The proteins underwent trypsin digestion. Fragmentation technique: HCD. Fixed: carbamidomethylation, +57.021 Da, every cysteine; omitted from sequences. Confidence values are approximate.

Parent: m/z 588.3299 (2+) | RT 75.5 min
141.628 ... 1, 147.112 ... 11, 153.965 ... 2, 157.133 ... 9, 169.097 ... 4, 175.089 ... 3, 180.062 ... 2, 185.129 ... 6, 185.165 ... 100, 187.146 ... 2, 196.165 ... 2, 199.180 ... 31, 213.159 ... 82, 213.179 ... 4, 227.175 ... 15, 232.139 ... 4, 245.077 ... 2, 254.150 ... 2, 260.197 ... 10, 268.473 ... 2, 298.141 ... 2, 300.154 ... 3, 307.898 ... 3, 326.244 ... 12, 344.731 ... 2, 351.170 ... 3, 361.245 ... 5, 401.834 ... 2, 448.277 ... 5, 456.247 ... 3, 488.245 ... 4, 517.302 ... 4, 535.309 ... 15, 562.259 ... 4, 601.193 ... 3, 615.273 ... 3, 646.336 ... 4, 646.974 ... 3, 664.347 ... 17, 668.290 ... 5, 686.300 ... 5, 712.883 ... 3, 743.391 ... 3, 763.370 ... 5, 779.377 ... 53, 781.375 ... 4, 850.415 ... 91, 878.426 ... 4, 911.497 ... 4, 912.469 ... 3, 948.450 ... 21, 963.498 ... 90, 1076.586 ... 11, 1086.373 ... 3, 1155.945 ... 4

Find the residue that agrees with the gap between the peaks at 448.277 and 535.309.
For a gap of 87.032, the match is serine (S), with residue mass 87.032.

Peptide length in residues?
Peptide length = 11 residues.

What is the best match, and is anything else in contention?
{"VLLADESSTIK": "very high, 99%"}

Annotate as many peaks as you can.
[(185.165, "a2"), (850.415, "y8"), (963.498, "y9"), (213.159, "b2"), (779.377, "y7"), (199.180, "int LL-CO"), (664.347, "y6"), (535.309, "y5"), (227.175, "int LL"), (326.244, "b3"), (1076.586, "y10"), (147.112, "y1"), (260.197, "y2"), (157.133, "int LA-CO"), (185.129, "int LA"), (361.245, "y3"), (448.277, "y4"), (517.302, "y5-H2O"), (646.336, "y6-H2O"), (300.154, "int LAD"), (245.077, "int DE")]

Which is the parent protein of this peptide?
Phosphate regulon protein (B9G79_05510, A0A1Z3N6G7, Bdellovibrio bacteriovorus), residues 7 to 17.

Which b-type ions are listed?
b2 and b3.

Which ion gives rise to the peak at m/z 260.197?
m/z 260.197: y2, the last 2 residues (IK), charge 1+.